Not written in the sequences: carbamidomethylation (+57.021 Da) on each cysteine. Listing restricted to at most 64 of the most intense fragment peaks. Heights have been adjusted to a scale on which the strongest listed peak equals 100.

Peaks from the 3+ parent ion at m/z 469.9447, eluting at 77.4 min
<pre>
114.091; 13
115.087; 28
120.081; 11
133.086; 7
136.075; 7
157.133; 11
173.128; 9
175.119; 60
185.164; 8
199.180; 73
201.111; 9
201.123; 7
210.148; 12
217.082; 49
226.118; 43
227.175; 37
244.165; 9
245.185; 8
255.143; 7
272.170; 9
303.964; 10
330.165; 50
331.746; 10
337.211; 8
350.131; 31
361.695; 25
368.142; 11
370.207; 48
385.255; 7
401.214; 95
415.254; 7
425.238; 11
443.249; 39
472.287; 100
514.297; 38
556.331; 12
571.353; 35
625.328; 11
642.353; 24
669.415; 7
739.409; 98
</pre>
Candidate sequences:
1. LISELLPQIPER (99%)
Elemental formula: C64H110N16O19; Precursor error: -0.7 ppm; Share of listed intensity explained: 69%; Bonds covered: 8 of 11; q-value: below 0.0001; From protein: Sorbin and SH3 domain-containing protein 2 (Sorbs2, Q3UTJ2); Residues: 839-850; Protein's organism: Mus musculus; Order not fixed by the main ion series: S3-E4, P10-E11
Annotation: 173.128: int(IS-CO) | 175.119: y1 | 199.180: a2 | 201.111: y3 2+ | 201.123: int(IS) | 217.082: int(SE) | 226.118: int(PQ) | 227.175: b2 | 330.165: int(ISE) | 361.695: y6-NH3 2+ | 370.207: y6 2+ | 401.214: y3 | 415.254: a4 | 425.238: b4-H2O | 443.249: b4 | 514.297: y4 | 556.331: b5 | 625.328: y5-NH3 | 642.353: y5 | 669.415: b6 | 739.409: y6

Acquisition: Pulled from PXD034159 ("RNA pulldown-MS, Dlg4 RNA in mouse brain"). Source species: Mus musculus. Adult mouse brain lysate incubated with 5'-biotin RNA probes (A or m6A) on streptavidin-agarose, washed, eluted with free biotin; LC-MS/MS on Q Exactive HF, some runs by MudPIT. Sample details: material: brain lysate; extract: RNA pulldown eluate (biotin elution). Digestion enzyme: trypsin. For these measurements the instrument was Q Exactive HF.